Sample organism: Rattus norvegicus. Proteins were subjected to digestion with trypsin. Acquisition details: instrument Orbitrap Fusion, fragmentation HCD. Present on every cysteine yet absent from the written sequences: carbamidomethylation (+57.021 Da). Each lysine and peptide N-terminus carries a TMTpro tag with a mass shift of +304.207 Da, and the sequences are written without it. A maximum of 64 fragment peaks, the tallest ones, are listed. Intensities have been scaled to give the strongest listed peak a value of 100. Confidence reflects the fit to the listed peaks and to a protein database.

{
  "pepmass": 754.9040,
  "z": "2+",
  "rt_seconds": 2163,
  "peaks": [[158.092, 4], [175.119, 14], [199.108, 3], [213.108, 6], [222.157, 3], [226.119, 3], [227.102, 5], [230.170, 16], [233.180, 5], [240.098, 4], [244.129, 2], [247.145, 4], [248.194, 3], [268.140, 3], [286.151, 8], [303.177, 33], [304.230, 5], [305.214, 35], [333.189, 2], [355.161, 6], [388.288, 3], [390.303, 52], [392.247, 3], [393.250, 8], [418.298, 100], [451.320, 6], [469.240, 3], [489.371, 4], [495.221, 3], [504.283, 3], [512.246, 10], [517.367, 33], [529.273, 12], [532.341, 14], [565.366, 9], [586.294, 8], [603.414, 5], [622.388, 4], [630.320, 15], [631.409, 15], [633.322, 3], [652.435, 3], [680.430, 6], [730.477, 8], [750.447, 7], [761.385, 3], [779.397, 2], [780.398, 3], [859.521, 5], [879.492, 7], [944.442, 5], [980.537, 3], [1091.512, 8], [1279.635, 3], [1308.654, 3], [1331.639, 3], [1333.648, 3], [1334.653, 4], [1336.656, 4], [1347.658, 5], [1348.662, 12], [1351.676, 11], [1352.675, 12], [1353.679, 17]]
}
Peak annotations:
ion	m/z
y1 +R	175.12
y2 +Q	303.18
y4 +PE	529.27
y5 +T	630.32
y8 +GQE	944.44
y9 +F	1091.51
b1 +L	418.30
b2 +F	565.37
b3 +G	622.39
b4 +Q	750.45
b5 +E	879.49
b6 +T	980.54
y1-NH3	158.09
y2-NH3	286.15
y4-NH3	512.25
a1	390.30
int. TP	199.11
int. PE	227.10
int. PEQ	355.16
tag ion	305.21
Candidates:
* LFGQETPEQR, probability 99%
Mods: only the fixed ones
Calculated monoisotopic mass: 1507.7955 Da
Explained intensity: 55%
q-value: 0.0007
Observed mass: 1507.793 Da
Residues the ladder does not order: P7-E8